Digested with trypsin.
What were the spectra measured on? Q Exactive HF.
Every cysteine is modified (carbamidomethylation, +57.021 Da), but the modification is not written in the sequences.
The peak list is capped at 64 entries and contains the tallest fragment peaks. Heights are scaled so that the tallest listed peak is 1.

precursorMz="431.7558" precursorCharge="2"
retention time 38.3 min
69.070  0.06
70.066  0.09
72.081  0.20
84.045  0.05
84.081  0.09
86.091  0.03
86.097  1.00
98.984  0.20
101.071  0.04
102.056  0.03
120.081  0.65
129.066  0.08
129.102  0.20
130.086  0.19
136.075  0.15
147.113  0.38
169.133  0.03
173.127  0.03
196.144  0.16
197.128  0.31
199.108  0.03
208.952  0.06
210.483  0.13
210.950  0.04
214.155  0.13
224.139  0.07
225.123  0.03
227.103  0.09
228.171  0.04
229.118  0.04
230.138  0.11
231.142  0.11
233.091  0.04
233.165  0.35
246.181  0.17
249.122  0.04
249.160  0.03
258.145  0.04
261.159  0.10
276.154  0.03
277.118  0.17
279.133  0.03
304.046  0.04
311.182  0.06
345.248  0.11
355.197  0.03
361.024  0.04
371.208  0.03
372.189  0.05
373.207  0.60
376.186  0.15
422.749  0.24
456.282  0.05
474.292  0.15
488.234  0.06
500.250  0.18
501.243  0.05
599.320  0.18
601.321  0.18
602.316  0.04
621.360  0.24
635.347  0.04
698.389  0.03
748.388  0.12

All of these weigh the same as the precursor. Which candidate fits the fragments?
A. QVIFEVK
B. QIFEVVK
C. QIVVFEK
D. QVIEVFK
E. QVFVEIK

The peptide is QIFEVVK (B). b and y ions that find a matching peak: 2 for A, 6 for B, 4 for C, 1 for D and 1 for E.

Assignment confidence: near certain, 99%
Labelled peaks: {"y1": 147.113, "y2": 246.181, "y3": 345.248, "y4": 474.292, "y5": 621.360, "y5^2": 311.182, "y1-18": 129.102, "y1-17": 130.086, "y2-18": 228.171, "y4-18": 456.282, "b2-18": 224.139, "b2-17": 225.123, "b3-18": 371.208, "b3-17": 372.189, "b4-18": 500.250, "b5-18": 599.320, "b6-18": 698.389, "a1": 101.071, "a2": 214.155, "precursor-18^2": 422.749, "int. EV": 229.118, "int. IF-28": 233.165, "int. FE-28": 249.122, "int. IF": 261.159, "int. FE": 277.118, "int. FEV": 376.186, "immonium V": 72.081, "immonium E-18": 84.045, "immonium K-17": 84.081, "immonium L/I": 86.097, "immonium E": 102.056, "immonium F": 120.081}